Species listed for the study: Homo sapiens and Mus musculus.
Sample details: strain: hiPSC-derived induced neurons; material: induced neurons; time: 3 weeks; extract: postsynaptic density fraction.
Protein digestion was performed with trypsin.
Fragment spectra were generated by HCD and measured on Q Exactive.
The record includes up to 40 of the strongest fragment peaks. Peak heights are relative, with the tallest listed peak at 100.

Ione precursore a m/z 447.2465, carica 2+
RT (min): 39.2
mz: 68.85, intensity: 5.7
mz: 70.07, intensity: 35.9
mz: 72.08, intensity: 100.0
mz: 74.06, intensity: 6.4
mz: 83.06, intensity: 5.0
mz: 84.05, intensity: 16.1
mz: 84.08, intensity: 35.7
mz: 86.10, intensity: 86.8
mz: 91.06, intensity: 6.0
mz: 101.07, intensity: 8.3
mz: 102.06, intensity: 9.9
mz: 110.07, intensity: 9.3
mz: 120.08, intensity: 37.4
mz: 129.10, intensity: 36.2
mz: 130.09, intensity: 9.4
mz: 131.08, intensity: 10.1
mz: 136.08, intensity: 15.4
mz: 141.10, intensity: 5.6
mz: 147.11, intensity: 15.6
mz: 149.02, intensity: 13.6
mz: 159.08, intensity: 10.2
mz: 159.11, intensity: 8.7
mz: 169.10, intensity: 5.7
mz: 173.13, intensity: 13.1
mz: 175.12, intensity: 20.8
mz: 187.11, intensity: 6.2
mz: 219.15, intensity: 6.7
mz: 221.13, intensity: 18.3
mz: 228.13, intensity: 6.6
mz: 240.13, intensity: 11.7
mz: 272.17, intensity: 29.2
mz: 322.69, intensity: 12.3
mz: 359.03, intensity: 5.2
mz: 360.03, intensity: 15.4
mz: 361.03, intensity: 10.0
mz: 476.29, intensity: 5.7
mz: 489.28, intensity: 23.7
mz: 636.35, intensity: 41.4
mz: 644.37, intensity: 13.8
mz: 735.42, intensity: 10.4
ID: ASVFSNLR (near certain)
PTMs: none; Error: +2.0 ppm; Cleavages seen: 4 of 7; Precursor neutral mass: 892.478 Da; Order not fixed by the main ion series: A1-S2, S5-L7
Fragment annotation:
- imm. V, 72.08
- imm. L/I, 86.10
- imm. F, 120.08
- a2, 131.08
- b2, 159.08
- int(SV-CO), 159.11
- int(SV-H2O), 169.10
- y1, 175.12
- int(SV), 187.11
- int(NL), 228.13
- b3-H2O, 240.13
- y4, 489.28
- y5, 636.35
- y6, 735.42